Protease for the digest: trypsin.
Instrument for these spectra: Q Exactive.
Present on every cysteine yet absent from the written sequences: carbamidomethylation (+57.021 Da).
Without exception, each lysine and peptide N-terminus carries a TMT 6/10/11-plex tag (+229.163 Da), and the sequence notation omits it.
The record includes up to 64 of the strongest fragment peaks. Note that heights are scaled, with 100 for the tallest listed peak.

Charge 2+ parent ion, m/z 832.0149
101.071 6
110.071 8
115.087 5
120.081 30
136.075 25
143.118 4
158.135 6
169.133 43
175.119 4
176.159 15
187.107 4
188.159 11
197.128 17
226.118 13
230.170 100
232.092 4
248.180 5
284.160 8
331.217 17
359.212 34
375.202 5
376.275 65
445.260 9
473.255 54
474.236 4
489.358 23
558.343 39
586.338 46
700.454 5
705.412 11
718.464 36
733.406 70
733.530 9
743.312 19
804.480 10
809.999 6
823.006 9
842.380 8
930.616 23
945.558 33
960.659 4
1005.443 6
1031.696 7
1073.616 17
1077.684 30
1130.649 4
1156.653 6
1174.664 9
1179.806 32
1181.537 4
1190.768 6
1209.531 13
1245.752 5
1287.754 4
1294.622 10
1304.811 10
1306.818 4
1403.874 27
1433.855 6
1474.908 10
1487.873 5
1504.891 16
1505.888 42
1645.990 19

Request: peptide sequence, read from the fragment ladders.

The precursor m/z of 832.0149 at charge 2+ translates to a neutral mass of 1662.015 Da.

y-ion series, C-terminus onward, starting at 19.018 (water plus a proton):
y1 376.275: +357.257 = K(+229.16)
y2 489.358: +113.083 = L/I
y4 718.464: +229.106 = a gap (could be Q + T, in either order)
y6 930.616: +212.152 = a gap (could be L/I + V, in either order)
y7 1077.684: +147.068 = F
y8 1190.768: +113.084 = L/I
y9 1304.811: +114.043 = N
Step from the last y ion to MH+: 358.21 = E with the terminal +229.16

Start at 1.007 (a proton) and follow the b series from the N-terminus:
b1 359.212: +358.205 = E with the terminal +229.16
b2 473.255: +114.043 = N
b3 586.338: +113.083 = L/I
b4 733.406: +147.068 = F
b6 945.558: +212.152 = a gap (could be L/I + V, in either order)
b7 1073.616: +128.058 = Q
b8 1174.664: +101.048 = T
b9 1287.754: +113.090 = L/I
The last b ion falls 357.26 short of MH+ minus water, which corresponds to K(+229.16)

These singly charged ions give only part of the sequence: ENLF[212.152]QTLK. Mass does not tell L from I, so L stands for either.

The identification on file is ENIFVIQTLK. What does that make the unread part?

- VI: calculated 212.152, observed 212.152
Whole peptide: calculated 1662.012 Da, measured 1662.015.

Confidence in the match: 99%
Assigned peaks:
imm(Q): 101.071
imm(F): 120.081
intact tag: 230.170
a1: 331.217
b1: 359.212
internal NIF: 375.202
y1: 376.275
a2: 445.260
b2: 473.255
y2: 489.358
a3: 558.343
b3: 586.338
y4-H2O: 700.454
a4: 705.412
y4: 718.464
b4: 733.406
precursor-H2O++: 823.006
y6: 930.616
b6: 945.558
b7: 1073.616
y7: 1077.684
b8-H2O: 1156.653
b8: 1174.664
y8: 1190.768
b9: 1287.754
y9: 1304.811